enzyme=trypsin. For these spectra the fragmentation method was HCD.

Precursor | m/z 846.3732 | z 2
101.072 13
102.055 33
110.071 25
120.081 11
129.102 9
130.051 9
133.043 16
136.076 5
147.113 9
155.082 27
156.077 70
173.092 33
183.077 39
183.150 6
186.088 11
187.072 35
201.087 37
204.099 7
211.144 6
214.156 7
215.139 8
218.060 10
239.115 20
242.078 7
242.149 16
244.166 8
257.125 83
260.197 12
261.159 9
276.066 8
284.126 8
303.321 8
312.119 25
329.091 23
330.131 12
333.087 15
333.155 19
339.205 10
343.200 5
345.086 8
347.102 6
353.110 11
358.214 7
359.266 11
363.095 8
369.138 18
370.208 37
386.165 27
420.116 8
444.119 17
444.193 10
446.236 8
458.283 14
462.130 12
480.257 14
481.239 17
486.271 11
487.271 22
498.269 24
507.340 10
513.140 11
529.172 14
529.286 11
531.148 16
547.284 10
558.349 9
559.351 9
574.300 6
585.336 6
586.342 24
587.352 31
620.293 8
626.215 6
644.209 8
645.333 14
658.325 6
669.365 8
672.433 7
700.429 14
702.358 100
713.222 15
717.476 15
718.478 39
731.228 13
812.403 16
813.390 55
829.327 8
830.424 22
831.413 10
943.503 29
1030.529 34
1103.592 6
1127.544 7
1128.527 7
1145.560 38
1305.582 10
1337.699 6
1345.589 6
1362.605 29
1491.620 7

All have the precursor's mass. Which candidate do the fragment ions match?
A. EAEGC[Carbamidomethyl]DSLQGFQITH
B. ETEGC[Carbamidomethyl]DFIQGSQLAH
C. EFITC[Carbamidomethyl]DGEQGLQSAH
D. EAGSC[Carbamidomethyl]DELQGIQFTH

(A)
How many b and y ions match? 14 for A, 1 for B, 1 for C and 7 for D.

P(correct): 0.99
Assignments: 156.077 y1 | 257.125 y2 | 370.208 y3 | 498.269 y4 | 645.333 y5 | 702.358 y6 | 830.424 y7 | 943.503 y8 | 1030.529 y9 | 1145.560 y10 | 1305.582 y11 | 1362.605 y12 | 201.087 b2 | 330.131 b3 | 239.115 y2-H2O | 480.257 y4-H2O | 481.239 y4-NH3 | 812.403 y7-H2O | 813.390 y7-NH3 | 1127.544 y10-H2O | 1128.527 y10-NH3 | 1345.589 y12-NH3 | 183.077 b2-H2O | 312.119 b3-H2O | 369.138 b4-H2O | 529.172 b5-H2O | 644.209 b6-H2O | 731.228 b7-H2O | 102.055 a1 | 173.092 a2 | 186.088 internal QG | 187.072 internal EG | 214.156 internal LQ-CO | 215.139 internal IT | 218.060 internal GC[Carbamidomethyl] | 242.149 internal LQ | 276.066 internal C[Carbamidomethyl]D | 329.091 internal EGC[Carbamidomethyl]-H2O | 333.087 internal GC[Carbamidomethyl]D | 333.155 internal QGF | 343.200 internal QIT | 345.086 internal C[Carbamidomethyl]DS-H2O | 347.102 internal EGC[Carbamidomethyl] | 363.095 internal C[Carbamidomethyl]DS | 420.116 internal GC[Carbamidomethyl]DS | 462.130 internal EGC[Carbamidomethyl]D | 101.072 imm. Q | 110.071 imm. H | 120.081 imm. F | 133.043 imm. C(cam)